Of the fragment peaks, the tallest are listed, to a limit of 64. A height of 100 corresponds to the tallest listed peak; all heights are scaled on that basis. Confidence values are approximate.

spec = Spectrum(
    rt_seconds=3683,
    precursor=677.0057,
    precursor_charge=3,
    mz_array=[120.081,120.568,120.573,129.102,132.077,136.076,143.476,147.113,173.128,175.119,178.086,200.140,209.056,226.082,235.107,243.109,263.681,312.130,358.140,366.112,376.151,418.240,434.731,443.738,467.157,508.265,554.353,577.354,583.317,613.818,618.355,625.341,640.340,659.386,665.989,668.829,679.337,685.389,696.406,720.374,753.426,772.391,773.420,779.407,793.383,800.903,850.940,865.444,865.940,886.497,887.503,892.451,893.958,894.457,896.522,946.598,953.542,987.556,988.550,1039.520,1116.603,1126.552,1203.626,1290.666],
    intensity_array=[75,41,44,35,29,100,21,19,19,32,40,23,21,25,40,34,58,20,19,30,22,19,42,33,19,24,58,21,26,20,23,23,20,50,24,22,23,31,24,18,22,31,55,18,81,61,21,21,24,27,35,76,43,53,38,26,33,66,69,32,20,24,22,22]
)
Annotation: immonium F = 120.081, y1-H2O+ = 129.102, immonium Y = 136.076, y1+ = 147.113, b2-NH3+ = 226.082, b2+ = 243.109, b3-H2O+ = 312.130, y5+ = 640.340, y6+ = 753.426, y13++ = 800.903, y15++ = 893.958, y15++ 13C = 894.457, y8+ = 953.542, y9+ = 1116.603, y10+ = 1203.626, y11+ = 1290.666
Peptide call: NQSVYFSSYSLLELH[+57.0215]GK (0.60) / NQSVYFSSYSLLE[+57.0215]LHGK (0.15)

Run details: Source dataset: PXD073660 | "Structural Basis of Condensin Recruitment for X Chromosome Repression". The sample was obtained from Caenorhabditis elegans. Sample conditions: treatment: BS3 cross-linking; dose: 0.5 mM BS3; extract: in-gel trypsin digest of cross-linked bands. The digest was prepared with trypsin. Note that the instrument was Orbitrap Ascend.